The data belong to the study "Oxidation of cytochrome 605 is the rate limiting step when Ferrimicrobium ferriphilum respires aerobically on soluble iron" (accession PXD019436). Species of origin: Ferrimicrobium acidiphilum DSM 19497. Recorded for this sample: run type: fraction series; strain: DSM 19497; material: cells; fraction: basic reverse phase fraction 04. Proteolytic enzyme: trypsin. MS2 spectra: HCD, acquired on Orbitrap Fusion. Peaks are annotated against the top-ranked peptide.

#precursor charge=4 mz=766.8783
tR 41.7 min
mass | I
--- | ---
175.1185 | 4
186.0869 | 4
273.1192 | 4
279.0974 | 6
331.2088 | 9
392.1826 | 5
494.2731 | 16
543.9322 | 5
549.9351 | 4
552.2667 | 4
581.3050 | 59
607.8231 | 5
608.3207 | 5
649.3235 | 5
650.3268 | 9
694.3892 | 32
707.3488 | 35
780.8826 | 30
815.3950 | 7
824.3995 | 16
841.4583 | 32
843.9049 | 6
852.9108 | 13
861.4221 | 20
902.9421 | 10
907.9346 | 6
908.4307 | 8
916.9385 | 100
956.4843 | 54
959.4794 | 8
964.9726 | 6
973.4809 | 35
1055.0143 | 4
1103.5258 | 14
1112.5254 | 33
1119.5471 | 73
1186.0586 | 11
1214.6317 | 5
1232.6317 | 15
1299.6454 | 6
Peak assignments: y1 +R (175.1185) | y3 +GV (331.2088) | y4 +Y (494.2731) | y5 +S (581.3050) | y6 +I (694.3892) | y7 +F (841.4583) | y8 +D (956.4843) | y9 +Y (1119.5471) | y10 +I (1232.6317) | b9 (959.4794) | b11 +GS (1103.5258) | b11²⁺ (552.2667) | b13 +PV (1299.6454) | b13²⁺ (650.3268) | b14²⁺ +N (707.3488) | b15²⁺ +F (780.8826) | b16²⁺ +S (824.3995) | b16³⁺ (549.9351) | b17²⁺ +G (852.9108) | b18²⁺ +Q (916.9385) | b19²⁺ +I (973.4809) | b19³⁺ (649.3235) | b20²⁺ +Y (1055.0143) | b21²⁺ +D (1112.5254) | b22²⁺ +F (1186.0586) | y10-H2O (1214.6317) | b16-H2O²⁺ (815.3950) | b17-H2O²⁺ (843.9049) | b18-H2O²⁺ (907.9346) | b18-NH3²⁺ (908.4307) | b19-NH3²⁺ (964.9726) | internal QG (186.0869) | internal SGQ (273.1192) | internal YD (279.0974) | internal IYD (392.1826)
Matches:
1) LDQGGHLTHGSPVNFSGQIYDFISYGVR: 99%
PTMs: none
Elemental formula: C138H202N38O42
Backbone bonds with an ion: 16 of 27
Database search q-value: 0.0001
Protein match: Serine hydroxymethyltransferase (glyA, A0A0D8FYN4)
Position in protein: 120-147
Protein's organism: Ferrimicrobium acidiphilum
Neutral mass: 3063.484 Da
Residues whose order the peaks leave open: L1-H9, G10-S11, P12-V13, G26-V27